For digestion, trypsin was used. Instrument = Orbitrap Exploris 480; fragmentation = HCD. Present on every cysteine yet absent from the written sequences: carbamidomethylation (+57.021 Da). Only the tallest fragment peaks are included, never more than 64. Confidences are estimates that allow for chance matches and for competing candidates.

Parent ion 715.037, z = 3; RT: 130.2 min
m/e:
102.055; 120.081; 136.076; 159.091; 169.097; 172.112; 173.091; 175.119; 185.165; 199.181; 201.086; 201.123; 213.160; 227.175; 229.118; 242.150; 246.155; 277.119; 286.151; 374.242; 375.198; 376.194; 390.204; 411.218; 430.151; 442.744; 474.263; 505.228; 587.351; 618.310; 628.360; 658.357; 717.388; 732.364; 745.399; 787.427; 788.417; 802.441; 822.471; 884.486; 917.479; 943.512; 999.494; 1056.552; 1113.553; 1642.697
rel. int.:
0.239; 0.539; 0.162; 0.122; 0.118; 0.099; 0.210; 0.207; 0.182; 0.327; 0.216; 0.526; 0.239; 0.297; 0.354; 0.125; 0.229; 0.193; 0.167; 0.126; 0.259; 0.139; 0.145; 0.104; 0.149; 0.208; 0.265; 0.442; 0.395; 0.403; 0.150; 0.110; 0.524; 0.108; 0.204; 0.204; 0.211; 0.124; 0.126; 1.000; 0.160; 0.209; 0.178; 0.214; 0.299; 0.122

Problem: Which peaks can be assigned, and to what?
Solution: y1 (175.119); y2 (246.155); y3 (375.198); y4 (474.263); y5 (587.351); y7 (787.427); y8 (884.486); y8^2+ (442.744); y9 (999.494); y11 (1113.553); b2 (229.118); b4 (505.228); b5 (618.310); b6 (717.388); a2 (201.123); PA internal (169.097); AE-CO internal (173.091); IV-CO internal (185.165); AE internal (201.086); IV internal (213.160); FE internal (277.119); LFE internal (390.204); imm. E (102.055); imm. F (120.081)

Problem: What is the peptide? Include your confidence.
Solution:
1. DLFEIVLAEGGDPAEIVEAR: 0.99

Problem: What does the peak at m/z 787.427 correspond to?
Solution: The annotation at m/z 787.427 is y7, which stands for the last 7 residues (AEIVEAR), charge 1+.

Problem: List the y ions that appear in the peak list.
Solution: y1, y2, y3, y4, y5, y7, y8, y9 and y11.